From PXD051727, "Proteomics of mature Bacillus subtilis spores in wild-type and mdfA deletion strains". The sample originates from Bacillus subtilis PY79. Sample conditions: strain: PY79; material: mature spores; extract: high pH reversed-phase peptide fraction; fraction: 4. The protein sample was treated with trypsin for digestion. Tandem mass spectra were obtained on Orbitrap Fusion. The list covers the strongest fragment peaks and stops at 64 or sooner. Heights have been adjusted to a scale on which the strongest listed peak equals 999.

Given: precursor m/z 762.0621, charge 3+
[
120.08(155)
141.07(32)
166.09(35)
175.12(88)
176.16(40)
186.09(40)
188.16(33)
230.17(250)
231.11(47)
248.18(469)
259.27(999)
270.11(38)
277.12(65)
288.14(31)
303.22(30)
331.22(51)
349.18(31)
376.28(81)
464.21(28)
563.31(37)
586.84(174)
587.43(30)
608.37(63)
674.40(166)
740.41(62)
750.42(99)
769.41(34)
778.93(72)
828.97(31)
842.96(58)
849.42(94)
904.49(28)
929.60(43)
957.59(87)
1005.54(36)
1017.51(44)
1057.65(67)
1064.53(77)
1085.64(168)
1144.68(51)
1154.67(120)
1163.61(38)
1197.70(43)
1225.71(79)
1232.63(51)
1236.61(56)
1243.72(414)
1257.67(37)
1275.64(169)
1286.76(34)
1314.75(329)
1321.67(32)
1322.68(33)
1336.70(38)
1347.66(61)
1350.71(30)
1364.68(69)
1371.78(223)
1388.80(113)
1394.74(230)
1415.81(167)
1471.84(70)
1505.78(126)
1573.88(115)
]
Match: (tmt)-K(tmt)QNQQSAAGQGQFGTEF
Match confidence: firm
Competing matches: none close
Molecular formula: C93[13C]8H156N26[15N]2O32 | Error: -0.2 ppm | Matched intensity: 37% | Precursor neutral mass: 2283.164 Da | Cleavage: one end was not made by the enzyme | Stretches of unproven order: Q2-Q4, F13-E16
Peak assignments: 166.09 [y1+], 587.43 [b1+], 957.59 [b4+], 1085.64 [b5+], 586.84 [b6++], 1243.72 [b7+], 1314.75 [b8+], 1371.78 [b9+], 750.42 [b10++], 778.93 [b11++], 842.96 [b12++], 277.12 [y2-H2O+], 1154.67 [b6-H2O+], 1225.71 [b7-H2O+], 929.60 [a4+], 1057.65 [a5+], 1286.76 [a8+], 120.08 [imm(F)], 230.17 [intact tag]